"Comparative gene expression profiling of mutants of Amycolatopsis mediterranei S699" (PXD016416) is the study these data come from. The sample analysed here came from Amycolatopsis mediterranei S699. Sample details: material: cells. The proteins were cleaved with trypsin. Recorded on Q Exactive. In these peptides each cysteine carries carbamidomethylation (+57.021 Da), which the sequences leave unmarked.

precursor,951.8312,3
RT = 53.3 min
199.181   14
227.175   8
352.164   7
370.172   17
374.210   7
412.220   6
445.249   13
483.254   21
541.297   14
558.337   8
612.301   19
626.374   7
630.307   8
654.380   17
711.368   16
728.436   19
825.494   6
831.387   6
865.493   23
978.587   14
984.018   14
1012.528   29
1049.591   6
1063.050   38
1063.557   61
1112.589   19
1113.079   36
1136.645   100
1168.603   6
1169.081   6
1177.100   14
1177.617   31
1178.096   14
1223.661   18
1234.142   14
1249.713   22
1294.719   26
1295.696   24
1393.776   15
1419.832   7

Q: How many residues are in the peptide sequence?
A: 30 amino acid residues.

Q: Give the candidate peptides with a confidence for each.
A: ATGGTIEVTGGDTTAQVASSALHAVLAQAR
Conf.: very high, 99%

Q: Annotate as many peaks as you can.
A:
* 370.172 = b5-H2O
* 374.210 = y3
* 445.249 = y4
* 483.254 = b6-H2O
* 541.297 = y5-NH3
* 558.337 = y5
* 612.301 = b7-H2O
* 630.307 = b7
* 711.368 = b8-H2O
* 728.436 = y7
* 865.493 = y8
* 978.587 = y9
* 984.018 = y20++
* 1012.528 = y21++
* 1063.050 = y22++
* 1063.557 = y22++ isotope
* 1112.589 = y23++
* 1136.645 = y11
* 1168.603 = y24-NH3++
* 1177.100 = y24++
* 1223.661 = y12
* 1294.719 = y13
* 1393.776 = y14
Probably co-isolated: LLADAGLLPDVVHTSLLR, 2+, precursor 952.06. Ions: b2 227.175, b7 654.380, y7 825.494, y11 1249.713, y13 1419.832